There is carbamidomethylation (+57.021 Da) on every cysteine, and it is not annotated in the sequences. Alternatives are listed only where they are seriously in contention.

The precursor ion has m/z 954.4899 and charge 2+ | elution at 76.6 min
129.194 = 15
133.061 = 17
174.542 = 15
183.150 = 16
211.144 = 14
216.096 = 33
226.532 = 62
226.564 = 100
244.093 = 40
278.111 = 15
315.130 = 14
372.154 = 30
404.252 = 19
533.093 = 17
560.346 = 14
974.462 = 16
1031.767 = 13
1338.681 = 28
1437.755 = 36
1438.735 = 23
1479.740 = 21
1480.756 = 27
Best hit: DQAGVVDSSLNVYGVSGLK
Match confidence: 0.90
PTMs: none | Chemical formula: C82H134N22O30 | Calculated monoisotopic mass: 1906.9636 Da | Precursor mass error: +0.9 ppm | Share of listed intensity explained: 37% | Cleavages seen: 7 of 18 | From protein: Glucose-methanol-choline oxidoreductase N-terminal domain-containing protein (FOMPIDRAFT_1031171, S8E243) | Observed mass: 1906.965 Da
Peak assignments:
- y4, 404.252
- y6, 560.346
- y13, 1338.681
- y14, 1437.755
- b2, 244.093
- b3, 315.130
- b4, 372.154
- a2, 216.096

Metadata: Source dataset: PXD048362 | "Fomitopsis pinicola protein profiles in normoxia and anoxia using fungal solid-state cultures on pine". Biological source: Fomitopsis pinicola. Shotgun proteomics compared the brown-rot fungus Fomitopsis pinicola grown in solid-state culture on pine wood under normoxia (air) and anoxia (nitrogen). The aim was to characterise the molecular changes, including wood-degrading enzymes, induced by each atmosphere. For digestion, trypsin was used. Measured on Orbitrap Exploris 480.